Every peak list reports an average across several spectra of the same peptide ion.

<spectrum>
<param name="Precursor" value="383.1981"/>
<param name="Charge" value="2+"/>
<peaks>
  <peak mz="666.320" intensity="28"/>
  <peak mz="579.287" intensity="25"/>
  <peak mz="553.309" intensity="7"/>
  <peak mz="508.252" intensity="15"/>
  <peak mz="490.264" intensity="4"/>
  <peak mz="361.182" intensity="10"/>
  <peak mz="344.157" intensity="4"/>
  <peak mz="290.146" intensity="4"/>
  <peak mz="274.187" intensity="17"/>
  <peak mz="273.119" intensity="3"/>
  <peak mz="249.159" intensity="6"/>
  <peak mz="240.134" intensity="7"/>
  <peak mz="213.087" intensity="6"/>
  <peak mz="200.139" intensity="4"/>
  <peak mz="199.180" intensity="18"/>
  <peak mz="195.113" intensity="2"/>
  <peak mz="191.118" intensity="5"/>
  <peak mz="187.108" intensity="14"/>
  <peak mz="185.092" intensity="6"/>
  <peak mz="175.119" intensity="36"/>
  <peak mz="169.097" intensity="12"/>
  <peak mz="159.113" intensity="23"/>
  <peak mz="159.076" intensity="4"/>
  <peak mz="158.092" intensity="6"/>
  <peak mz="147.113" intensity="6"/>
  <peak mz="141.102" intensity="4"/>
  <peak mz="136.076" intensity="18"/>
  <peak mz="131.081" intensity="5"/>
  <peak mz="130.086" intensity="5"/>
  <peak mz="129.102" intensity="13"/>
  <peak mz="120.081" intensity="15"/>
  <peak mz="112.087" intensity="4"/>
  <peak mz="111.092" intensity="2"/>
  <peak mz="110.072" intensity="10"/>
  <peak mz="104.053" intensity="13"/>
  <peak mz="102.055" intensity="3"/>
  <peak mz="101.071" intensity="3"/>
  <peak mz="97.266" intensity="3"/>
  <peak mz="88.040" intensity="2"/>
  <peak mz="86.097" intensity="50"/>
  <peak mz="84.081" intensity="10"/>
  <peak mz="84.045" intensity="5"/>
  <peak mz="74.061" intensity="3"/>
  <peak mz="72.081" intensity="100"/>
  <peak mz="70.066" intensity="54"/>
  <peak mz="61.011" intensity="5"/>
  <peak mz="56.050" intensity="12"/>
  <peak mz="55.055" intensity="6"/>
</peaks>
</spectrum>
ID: VSAFADR - 99%
Formula: C33H52N10O11
Matched intensity: 51%
Backbone bonds with an ion: 6 of 6
Protein: Uncharacterized protein YaeQ (yaeQ, P0AA97)
Species: Escherichia coli
Interpreted peaks:
72.081: imm(V)
175.119: y1
666.320: y6
579.287: y5
159.113: a2
508.252: y4
120.081: imm(F)
187.108: b2
169.097: b2-18
361.182: y3
240.134: b3-18
158.092: y1-17
131.081: internal-SA-28
344.157: y3-17
159.076: internal-SA
290.146: y2
112.087: imm(R-17)
273.119: y2-17
88.040: imm(D)

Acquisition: Organism(s): Escherichia coli. Peptide fragmentation: HCD.